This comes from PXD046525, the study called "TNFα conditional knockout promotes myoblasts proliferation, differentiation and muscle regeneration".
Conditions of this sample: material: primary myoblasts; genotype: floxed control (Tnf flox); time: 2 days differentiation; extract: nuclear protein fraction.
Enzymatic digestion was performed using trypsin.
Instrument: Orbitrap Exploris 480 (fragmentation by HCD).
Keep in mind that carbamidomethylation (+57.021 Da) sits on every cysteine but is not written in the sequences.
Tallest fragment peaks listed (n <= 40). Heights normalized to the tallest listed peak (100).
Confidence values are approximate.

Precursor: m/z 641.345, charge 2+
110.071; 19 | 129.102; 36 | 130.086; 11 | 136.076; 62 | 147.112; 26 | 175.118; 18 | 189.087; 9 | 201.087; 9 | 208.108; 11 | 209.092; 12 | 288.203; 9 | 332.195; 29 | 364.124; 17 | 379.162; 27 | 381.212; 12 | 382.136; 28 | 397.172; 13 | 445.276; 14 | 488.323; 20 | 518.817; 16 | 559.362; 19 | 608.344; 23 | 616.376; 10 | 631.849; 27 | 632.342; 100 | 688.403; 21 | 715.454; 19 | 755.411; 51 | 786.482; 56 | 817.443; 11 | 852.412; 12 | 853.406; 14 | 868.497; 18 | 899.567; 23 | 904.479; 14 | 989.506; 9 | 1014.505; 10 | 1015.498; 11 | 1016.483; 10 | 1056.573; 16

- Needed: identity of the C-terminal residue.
  Lysine [K].

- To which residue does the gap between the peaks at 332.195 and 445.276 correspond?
  The two peaks differ by 113.081; this matches leucine or isoleucine (L/I), residue mass 113.084.

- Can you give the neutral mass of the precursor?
  1280.675 Da, found by subtracting 1.00728 from the m/z and multiplying the difference by 2.

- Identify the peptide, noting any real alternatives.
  {"QPSTLFYLGQK": 0.99}

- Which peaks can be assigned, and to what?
  precursor-H2O^2 (632.342) | imm. Y (136.076) | y6 (755.411) | y1-H2O (129.102) | y3 (332.195) | y1 (147.112) | y5 (608.344) | y7 (868.497) | y9 (1056.573) | y4 (445.276) | b4-NH3 (397.172) | b2-NH3 (209.092) | b2-H2O (208.108) | y1-NH3 (130.086) | b9-H2O (989.506) | internal-ST (189.087)

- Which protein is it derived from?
  Sterile alpha motif domain-containing protein 9-like (Samd9l, Q69Z37), residues 1448 to 1458.